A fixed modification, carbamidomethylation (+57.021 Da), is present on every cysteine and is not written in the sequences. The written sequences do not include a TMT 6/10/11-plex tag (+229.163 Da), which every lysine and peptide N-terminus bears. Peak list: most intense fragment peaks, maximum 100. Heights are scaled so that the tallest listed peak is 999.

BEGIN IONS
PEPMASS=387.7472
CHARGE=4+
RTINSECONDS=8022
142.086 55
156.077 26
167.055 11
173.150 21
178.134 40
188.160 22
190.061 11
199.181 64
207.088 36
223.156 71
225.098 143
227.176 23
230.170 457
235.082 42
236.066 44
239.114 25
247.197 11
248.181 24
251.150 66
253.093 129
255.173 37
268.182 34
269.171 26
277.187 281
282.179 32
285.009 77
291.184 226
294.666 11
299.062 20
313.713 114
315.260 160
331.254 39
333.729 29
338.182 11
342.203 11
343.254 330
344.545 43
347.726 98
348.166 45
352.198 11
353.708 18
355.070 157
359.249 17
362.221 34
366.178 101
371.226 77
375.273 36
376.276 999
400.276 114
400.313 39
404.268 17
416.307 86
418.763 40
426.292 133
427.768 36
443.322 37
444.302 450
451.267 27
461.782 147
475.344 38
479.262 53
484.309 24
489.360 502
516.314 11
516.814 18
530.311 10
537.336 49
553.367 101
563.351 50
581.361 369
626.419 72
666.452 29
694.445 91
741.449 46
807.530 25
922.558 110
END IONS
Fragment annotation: y1 +K = 376.276; y2 +L = 489.360; y3 +H = 626.419; y3^2 = 313.713; y4 +D = 741.449; y4^2 = 371.226; y5^2 +I = 427.768; y6^2 +L = 484.309; b1 +L = 343.254; b2 +T = 444.302; b3 +H = 581.361; b3^2 = 291.184; b4 +L = 694.445; b4^2 = 347.726; b5 +I = 807.530; b5^2 = 404.268; b6 +D = 922.558; b6^2 = 461.782; b7^2 +H = 530.311; y1-NH3 = 359.249; y4-H2O^2 = 362.221; y5-H2O^2 = 418.763; b2-H2O = 426.292; b3-H2O = 563.351; b3-H2O^2 = 282.179; a1 = 315.260; a2 = 416.307; a3 = 553.367; a4 = 666.452; int(LI-CO) = 199.181; int(HL-CO) = 223.156; int(DH-CO) = 225.098; int(LI) = 227.176; int(TH) = 239.114; int(HL) = 251.150; int(DH) = 253.093; int(LID) = 342.203; int(THL) = 352.198; int(IDH) = 366.178; int(HLID) = 479.262; whole tag = 230.170
Possible identities:
#1 LTHLIDHLK | 99%
Modifications: only the fixed ones
Theoretical neutral mass: 1546.9601 Da
Bonds covered: 8 of 8
From protein: Pericentriolar material 1 protein (PCM1, Q15154)

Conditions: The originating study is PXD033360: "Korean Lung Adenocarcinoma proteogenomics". In terms of species, the sample is from Homo sapiens. Conditions of this sample: material: lung tissue; clinical group: never-smoker lung adenocarcinoma without EGFR or ALK alteration; extract: tryptic peptides, high-pH reversed-phase fraction, global proteome; fraction: 23. Enzyme: trypsin. Instrument used: Q Exactive. Fragmentation used: HCD.